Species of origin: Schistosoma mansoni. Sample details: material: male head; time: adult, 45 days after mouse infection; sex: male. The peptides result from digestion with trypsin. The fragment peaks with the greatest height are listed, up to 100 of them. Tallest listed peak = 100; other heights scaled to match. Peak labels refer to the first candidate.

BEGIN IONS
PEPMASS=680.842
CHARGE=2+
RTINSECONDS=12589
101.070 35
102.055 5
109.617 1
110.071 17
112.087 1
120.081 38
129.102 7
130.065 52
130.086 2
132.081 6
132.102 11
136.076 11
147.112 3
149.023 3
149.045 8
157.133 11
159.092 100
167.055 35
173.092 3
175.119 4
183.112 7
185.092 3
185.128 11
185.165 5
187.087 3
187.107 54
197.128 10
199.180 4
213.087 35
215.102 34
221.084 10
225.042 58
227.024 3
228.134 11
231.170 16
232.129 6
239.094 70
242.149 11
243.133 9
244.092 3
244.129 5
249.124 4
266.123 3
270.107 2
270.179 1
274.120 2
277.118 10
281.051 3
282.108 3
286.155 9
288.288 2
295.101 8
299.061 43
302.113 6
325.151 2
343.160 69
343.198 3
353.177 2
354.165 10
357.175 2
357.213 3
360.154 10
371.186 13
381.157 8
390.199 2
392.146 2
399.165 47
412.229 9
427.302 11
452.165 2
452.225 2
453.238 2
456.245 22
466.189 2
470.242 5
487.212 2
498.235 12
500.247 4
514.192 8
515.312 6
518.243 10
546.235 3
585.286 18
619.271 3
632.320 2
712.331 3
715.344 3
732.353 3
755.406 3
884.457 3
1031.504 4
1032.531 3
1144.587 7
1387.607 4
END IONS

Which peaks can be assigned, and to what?
- 101.070: Imm-Q
- 102.055: Imm-E
- 120.081: Imm-F
- 132.102: y1+
- 159.092: Imm-W
- 187.107: a2+
- 215.102: b2+
- 231.170: y2+
- 325.151: b3-H2O+
- 343.160: b3+
- 360.154: int. FPD
- 390.199: int. IEF
- 399.165: int. PDW
- 456.245: b4+
- 498.235: int. PDWV
- 546.235: int. FPDW
- 585.286: b5+
- 732.353: b6+

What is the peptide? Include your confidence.
DVQIEFPDWVL
Assignment confidence: 0.99
Alternative assignments: n/a

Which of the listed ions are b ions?
b2, b3, b4, b5 and b6.